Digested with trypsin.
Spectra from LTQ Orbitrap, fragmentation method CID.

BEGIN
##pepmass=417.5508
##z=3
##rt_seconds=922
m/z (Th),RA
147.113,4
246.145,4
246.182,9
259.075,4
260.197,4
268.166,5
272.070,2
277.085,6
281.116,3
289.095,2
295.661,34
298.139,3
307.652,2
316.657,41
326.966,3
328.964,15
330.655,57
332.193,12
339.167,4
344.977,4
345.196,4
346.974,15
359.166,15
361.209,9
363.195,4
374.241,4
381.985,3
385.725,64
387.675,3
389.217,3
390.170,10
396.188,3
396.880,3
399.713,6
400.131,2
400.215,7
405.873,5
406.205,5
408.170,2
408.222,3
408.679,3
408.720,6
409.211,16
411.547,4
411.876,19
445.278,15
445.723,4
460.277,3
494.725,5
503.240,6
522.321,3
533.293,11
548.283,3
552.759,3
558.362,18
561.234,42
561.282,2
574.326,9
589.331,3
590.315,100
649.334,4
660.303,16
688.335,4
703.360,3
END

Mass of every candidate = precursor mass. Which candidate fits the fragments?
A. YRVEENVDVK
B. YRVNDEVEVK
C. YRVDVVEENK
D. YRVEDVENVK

Pick A, YRVEENVDVK. Matched b and y ion counts: 11 for A, 5 for B, 2 for C and 6 for D.

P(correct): 99%
Fragment assignments: b5-NH3²⁺ 330.655 | precursor-NH3³⁺ 411.876 | b5-NH3 660.303 | y2 246.182 | y5 574.326 | y3 361.209 | b8²⁺ 503.240 | b8-NH3²⁺ 494.725 | y1 147.113 | b7²⁺ 445.723 | y9³⁺ 363.195 | b5²⁺ 339.167 | precursor-H2O³⁺ 411.547 | y4 460.277 | b6-NH3²⁺ 387.675 | b4 548.283 | y6 703.360 | b6²⁺ 396.188